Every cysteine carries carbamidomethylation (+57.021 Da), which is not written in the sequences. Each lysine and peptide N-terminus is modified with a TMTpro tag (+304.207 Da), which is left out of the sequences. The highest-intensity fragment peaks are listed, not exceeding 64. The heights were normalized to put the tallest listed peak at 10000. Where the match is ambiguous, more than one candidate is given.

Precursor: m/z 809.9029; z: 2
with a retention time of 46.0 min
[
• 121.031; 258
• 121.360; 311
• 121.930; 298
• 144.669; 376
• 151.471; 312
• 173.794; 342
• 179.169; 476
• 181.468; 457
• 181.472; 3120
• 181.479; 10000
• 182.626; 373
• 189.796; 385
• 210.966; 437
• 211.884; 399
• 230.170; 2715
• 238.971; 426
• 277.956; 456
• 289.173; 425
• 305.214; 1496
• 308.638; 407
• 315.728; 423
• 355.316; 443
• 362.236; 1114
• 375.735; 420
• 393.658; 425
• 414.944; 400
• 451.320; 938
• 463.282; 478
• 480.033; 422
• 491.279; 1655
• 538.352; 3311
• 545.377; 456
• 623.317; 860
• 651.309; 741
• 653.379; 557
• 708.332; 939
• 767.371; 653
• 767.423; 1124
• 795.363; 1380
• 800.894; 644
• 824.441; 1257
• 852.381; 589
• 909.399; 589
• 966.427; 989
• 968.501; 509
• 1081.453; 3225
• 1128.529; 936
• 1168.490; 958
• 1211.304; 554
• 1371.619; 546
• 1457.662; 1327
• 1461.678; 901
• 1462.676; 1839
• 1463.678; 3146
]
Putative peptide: GECGSGGGDSK - almost certain
Elemental formula: C52[13C]14H109N15[15N]4O25S; Calculated monoisotopic mass: 1617.7914 Da; Precursor error: -0.1 ppm; Share of listed intensity explained: 43%; Bonds covered: 10 of 10; Measured neutral mass: 1617.791 Da; Residues the ladder does not order: none
Explained peaks: 538.352 y2, 1081.453 b9, 491.279 b2, 305.214 cleaved tag, 795.363 b5, 824.441 y6, 767.423 y5, 362.236 b1, 966.427 b8, 1168.490 b10, 708.332 b4, 451.320 y1, 1128.529 y9, 623.317 a3, 651.309 b3, 767.371 a5, 800.894 parent-H2O^2, 852.381 b6, 909.399 b7, 653.379 y3, 968.501 y8, 463.282 a2

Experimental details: The study's record names Homo sapiens and Mus musculus. Conditions of this sample: run type: fraction series; material: hippocampus; tmt channels: wild type and Crbn knockout mice (4 each); fraction: 7. Proteolytic enzyme: trypsin. Setup: Orbitrap Eclipse, HCD.